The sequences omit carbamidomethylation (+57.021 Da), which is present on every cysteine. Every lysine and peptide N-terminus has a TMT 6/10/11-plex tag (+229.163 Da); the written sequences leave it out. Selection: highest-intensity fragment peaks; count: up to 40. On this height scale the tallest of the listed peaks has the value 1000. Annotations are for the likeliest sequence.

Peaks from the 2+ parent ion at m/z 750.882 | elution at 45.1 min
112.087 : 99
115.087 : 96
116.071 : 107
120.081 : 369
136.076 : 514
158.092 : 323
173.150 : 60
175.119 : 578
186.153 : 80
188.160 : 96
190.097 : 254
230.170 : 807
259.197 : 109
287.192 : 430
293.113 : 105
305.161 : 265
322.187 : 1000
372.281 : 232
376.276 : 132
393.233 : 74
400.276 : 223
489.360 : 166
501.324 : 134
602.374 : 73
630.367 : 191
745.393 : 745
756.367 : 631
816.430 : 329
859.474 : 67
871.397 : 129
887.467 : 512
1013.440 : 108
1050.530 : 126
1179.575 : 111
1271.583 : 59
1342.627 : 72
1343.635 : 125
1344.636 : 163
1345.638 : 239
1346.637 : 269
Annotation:
imm R-NH3 112.087
imm F 120.081
imm Y 136.076
y1-NH3 158.092
y1 175.119
intact tag 230.170
a1 259.197
b1 287.192
int YE 293.113
y2-NH3 305.161
y2 322.187
a2 372.281
b2 400.276
b3 501.324
a4 602.374
b4 630.367
b5 745.393
y6 756.367
b6 816.430
a7 859.474
y7 871.397
b7 887.467
b8 1050.530
b9 1179.575
Best candidate: GLTEDAAYEFR
How sure: high
Modifications: only the fixed ones; Chemical formula: C64[13C]4H102N15[15N]O22; Theoretical neutral mass: 1499.7459 Da; Explained intensity: 79%; Bonds covered: 10 of 10; Source protein: Titin (Ttn, A2ASS6); Cleavage: one end was not made by the enzyme; Order taken from the database: none

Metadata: The sample was obtained from Mus musculus. Digestion: trypsin. Instrument used: Q Exactive. Fragmentation used: HCD.